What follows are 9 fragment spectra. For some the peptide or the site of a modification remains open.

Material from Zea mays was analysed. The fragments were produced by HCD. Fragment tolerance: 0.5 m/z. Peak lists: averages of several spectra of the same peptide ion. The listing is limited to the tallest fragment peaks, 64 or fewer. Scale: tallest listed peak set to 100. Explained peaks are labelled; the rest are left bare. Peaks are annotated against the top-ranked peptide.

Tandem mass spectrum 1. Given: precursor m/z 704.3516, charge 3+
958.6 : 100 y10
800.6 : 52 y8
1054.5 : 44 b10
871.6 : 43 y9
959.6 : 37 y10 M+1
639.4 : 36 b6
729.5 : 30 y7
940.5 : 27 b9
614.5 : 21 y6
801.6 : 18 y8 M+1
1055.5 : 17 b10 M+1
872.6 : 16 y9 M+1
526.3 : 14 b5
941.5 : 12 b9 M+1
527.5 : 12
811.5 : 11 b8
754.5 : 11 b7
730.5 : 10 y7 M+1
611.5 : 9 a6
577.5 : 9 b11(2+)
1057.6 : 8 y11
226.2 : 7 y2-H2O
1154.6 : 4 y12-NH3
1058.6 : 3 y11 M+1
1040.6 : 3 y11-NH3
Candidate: AHGPYIN[+0.9840]GENVSAADLSLGPK
P(correct): 90%
Alternatives: AHGPYINGEN[+0.9840]VSAADLSLGPK, probability 5%
Bonds covered: 11 of 20

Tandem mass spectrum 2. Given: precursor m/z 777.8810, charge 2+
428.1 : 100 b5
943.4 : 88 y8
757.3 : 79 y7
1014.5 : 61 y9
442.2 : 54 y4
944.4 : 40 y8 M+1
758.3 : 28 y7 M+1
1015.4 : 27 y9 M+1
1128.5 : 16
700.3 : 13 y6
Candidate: [+42.0106]-AAGGELAWGEEPVAR
P(correct): 90%
Bonds covered: 6 of 14

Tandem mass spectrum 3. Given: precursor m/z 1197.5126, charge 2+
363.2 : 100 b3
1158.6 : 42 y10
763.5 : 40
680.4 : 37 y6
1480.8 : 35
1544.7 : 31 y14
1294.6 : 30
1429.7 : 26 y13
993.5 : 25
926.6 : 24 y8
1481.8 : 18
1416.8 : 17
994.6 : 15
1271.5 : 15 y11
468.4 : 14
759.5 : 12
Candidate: C[+57.0215]SDVSSTIDASLTMVM[+15.9949]GDDM[+15.9949]VK
P(correct): 55%
Alternatives: C[+57.0215]SDVSSTIDASLTM[+15.9949]VMGDDM[+15.9949]VK, probability 25%; C[+57.0215]SDVSSTIDASLTM[+15.9949]VM[+15.9949]GDDMVK, probability 10%
Protein's organism: Zea mays

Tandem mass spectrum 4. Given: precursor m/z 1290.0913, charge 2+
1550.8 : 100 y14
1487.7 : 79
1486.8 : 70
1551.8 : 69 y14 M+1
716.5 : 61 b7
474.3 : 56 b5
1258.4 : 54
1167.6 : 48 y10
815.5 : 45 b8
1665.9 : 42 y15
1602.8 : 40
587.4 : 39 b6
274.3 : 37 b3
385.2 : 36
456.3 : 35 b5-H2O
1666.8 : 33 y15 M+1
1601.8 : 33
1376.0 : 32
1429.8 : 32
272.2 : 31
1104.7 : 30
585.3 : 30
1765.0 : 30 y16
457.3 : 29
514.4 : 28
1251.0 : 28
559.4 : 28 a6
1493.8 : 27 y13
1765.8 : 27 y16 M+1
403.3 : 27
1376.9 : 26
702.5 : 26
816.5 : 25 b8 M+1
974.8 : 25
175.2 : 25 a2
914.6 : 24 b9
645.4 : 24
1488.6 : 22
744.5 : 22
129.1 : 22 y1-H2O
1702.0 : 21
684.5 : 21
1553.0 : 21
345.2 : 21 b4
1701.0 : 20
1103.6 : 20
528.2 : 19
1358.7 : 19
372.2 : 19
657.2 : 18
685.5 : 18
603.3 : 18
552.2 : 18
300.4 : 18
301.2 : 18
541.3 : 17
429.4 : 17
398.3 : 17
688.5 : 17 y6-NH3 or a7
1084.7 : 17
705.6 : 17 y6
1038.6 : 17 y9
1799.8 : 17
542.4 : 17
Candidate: AMAAEIEVVDGPNDEGEM[+15.9949]FTRPGK
P(correct): 99%
Bonds covered: 12 of 23

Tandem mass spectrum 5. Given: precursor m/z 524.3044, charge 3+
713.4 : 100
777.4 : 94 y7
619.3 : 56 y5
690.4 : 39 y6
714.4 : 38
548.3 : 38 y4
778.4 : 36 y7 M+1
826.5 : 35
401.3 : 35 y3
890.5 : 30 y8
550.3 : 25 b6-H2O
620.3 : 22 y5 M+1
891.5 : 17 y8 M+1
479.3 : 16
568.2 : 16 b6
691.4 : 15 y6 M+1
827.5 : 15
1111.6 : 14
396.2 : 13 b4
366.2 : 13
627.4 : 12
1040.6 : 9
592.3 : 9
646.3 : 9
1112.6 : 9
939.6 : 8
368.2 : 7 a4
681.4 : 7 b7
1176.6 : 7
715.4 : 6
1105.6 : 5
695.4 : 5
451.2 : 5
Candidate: ANPLATILSAAM[+15.9949]LLR
P(correct): 99%
Bonds covered: 8 of 14

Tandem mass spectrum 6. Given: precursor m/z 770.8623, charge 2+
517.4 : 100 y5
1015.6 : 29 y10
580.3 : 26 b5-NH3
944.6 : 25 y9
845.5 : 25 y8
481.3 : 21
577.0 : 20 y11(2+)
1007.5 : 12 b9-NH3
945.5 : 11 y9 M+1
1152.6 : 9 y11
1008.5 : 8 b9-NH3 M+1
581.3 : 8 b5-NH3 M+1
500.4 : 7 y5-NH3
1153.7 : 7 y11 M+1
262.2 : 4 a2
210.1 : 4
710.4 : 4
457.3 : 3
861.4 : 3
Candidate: C[+57.0215]EVHAVNVDPSGTR
P(correct): 90%
Bonds covered: 5 of 13

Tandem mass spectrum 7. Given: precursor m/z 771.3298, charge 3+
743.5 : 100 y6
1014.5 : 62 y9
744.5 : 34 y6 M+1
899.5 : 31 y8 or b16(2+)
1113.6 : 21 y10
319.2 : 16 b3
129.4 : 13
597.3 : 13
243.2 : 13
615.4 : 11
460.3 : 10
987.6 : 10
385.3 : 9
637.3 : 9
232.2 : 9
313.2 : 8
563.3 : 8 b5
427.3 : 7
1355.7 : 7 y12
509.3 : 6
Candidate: ASC[+57.0215]LMC[+57.0215]AYNQVN[+0.9840]GVPMC[+57.0215]AHK
P(correct): 90%
Bonds covered: 6 of 19

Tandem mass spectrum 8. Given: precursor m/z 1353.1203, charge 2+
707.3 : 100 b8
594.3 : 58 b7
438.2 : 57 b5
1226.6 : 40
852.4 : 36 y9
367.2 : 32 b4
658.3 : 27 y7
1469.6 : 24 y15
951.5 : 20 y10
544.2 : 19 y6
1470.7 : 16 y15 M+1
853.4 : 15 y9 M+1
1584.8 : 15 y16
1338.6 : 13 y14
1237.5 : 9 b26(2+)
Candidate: AHGTAVGLPSDDDMGNSEVGHNALGAGR
P(correct): 90%
Bonds covered: 12 of 27; Protein's organism: Zea mays

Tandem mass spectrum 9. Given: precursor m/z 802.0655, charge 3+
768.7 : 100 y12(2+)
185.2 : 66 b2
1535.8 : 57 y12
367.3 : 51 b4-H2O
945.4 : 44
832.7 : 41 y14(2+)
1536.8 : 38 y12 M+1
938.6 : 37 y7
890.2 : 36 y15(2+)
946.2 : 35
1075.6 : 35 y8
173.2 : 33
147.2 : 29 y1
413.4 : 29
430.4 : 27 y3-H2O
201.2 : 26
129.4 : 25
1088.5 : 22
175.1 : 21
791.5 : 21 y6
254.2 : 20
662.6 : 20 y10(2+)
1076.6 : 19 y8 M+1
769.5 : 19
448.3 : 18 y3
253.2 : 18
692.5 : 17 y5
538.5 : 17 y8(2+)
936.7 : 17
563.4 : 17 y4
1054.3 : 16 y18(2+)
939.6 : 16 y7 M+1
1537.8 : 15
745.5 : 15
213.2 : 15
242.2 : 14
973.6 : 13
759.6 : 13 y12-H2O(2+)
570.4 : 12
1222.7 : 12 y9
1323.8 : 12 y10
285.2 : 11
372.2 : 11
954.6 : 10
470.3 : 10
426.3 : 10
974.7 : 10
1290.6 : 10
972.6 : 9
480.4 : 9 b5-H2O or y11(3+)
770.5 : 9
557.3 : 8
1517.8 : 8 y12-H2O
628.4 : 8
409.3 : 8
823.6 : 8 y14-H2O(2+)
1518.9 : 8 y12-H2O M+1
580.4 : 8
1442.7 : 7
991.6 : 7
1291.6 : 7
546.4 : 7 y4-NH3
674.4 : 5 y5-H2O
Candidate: ALLSLQDGAPDTFHFVEDW[+15.9949]VK
P(correct): 99%
Bonds covered: 14 of 20